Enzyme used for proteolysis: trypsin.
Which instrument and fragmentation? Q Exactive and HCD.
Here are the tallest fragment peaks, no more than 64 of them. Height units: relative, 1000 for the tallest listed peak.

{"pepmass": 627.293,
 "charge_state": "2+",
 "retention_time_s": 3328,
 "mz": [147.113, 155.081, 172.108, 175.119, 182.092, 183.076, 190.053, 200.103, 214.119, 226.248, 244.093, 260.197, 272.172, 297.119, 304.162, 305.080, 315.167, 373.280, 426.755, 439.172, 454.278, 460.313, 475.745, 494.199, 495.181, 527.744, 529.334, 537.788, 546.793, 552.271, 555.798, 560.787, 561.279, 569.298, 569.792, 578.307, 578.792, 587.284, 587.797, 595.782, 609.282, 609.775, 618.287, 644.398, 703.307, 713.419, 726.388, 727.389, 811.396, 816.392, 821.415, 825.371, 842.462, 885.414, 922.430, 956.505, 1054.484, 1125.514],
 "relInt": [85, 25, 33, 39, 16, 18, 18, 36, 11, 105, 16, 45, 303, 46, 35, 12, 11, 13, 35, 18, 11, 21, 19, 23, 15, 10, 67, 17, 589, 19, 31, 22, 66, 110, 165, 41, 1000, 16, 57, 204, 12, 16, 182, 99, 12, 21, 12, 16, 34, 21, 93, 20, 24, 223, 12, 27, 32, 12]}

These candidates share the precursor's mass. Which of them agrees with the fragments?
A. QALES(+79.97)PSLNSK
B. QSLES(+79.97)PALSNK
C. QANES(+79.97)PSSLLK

Candidate C: QANES(+79.97)PSSLLK.

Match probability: 0.99
Assignments: 147.11: y1, 172.11: a2, 182.09: b2-18, 183.08: b2-17, 200.10: b2, 260.20: y2, 297.12: b3-17, 373.28: y3, 460.31: y4, 527.74: y9^2, 529.33: y5-18, 578.31: parent-98^2, 618.29: parent-18^2, 644.40: y6, 713.42: y7-98, 811.40: y7, 842.46: y8-98, 922.43: y8-18, 956.51: y9-98, 1054.48: y9, 1125.51: y10